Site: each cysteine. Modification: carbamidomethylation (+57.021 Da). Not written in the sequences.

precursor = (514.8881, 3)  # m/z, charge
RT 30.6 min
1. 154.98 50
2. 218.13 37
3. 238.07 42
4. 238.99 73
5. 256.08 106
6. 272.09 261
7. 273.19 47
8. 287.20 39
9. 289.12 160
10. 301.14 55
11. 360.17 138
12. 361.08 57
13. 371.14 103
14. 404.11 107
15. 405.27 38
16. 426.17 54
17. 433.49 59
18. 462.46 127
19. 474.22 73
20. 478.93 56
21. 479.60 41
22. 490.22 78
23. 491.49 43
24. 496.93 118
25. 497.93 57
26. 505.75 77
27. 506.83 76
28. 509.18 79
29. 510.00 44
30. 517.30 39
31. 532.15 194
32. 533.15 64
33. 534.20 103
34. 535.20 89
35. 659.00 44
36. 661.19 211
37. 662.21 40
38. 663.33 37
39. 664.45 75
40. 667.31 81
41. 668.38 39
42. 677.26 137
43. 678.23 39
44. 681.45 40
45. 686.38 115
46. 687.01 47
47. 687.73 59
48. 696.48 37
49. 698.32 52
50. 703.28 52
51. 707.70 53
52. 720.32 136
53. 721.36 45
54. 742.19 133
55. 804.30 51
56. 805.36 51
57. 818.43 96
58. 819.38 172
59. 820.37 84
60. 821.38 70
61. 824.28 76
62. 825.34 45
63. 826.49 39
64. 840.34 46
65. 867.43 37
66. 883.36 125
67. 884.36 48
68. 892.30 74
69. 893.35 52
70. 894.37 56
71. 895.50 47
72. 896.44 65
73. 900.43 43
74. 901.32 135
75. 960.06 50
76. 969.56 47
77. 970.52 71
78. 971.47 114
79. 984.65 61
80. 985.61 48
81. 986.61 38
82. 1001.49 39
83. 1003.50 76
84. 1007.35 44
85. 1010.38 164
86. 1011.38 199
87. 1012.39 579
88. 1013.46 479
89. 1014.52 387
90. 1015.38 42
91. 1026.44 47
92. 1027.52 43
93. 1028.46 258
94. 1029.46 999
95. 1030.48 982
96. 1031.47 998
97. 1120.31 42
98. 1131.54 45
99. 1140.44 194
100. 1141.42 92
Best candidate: HTDYWYEQDSAK
Certainty: high
Modified residues: none; Monoisotopic mass: 1541.6423 Da; Mass error: +0.1 ppm; Explained intensity: 21%; Bonds covered: 9 of 11; Source protein: DNA-directed RNA polymerase II subunit RPB3 (RPB3, P16370); Species: Saccharomyces cerevisiae; Stretches of unproven order: H1-T2, A11-K12
Assigned peaks: y2 (218.13); c2 (256.08); z3 (289.12); c3 (371.14); z4 (404.11); z5 (532.15); c4 (534.20); z6 (661.19); y6 (677.26); c5 (720.32); z7 (824.28); y7 (840.34); c6 (883.36); z8 (1010.38); c7 (1012.39); y8 (1026.44); c8 (1140.44)

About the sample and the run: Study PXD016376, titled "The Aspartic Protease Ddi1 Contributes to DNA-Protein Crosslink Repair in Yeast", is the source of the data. Species sampled: Saccharomyces cerevisiae. The peptides come from proteins digested with trypsin. MS/MS on Orbitrap Fusion, fragmentation by EThcD. Low-resolution MS/MS; allow 0.5 m/z on fragment masses.